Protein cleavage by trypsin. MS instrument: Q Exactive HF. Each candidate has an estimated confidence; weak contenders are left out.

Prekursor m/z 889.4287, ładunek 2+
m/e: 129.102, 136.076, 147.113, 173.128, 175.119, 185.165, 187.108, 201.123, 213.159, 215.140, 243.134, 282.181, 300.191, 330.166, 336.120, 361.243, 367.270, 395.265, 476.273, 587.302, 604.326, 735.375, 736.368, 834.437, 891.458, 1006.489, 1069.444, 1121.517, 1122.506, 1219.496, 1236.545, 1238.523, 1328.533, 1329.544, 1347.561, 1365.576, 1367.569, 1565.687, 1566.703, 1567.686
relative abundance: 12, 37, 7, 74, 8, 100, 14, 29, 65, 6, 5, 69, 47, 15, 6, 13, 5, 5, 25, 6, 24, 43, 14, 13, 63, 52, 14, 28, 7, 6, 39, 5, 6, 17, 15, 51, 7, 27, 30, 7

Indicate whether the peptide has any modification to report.
Yes, specifically deamidation on N8.

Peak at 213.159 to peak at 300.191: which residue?
The residue mass of serine (S) is 87.032, which matches the gap of 87.032.

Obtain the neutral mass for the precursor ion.
Result 1776.843 Da; calc: (m/z − 1.00728) × 2.

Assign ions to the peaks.
y1-H2O+ = 129.102, y1+ = 147.113, int. SI-CO = 173.128, a2+ = 185.165, int. VS = 187.108, int. SI = 201.123, b2+ = 213.159, int. TI = 215.140, int. IE = 243.134, b3-H2O+ = 282.181, b3+ = 300.191, int. SIE = 330.166, y3+ = 361.243, b4-H2O+ = 395.265, y4+ = 476.273, y5-NH3+ = 587.302, y5+ = 604.326, y6+ = 735.375, y7+ = 834.437, y8+ = 891.458, y9+ = 1006.489, y10+ = 1121.517, y11-NH3+ = 1219.496, y11+ = 1236.545, y12-H2O+ = 1347.561, y12+ = 1365.576, y14+ = 1565.687, y14+ isotope = 1566.703

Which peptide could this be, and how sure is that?
IVSIEDDN(deam)GVMQDTIK
Confidence: 99%

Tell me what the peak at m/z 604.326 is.
Peak at m/z 604.326, assigned y5+: the last 5 residues (QDTIK), charge 1+.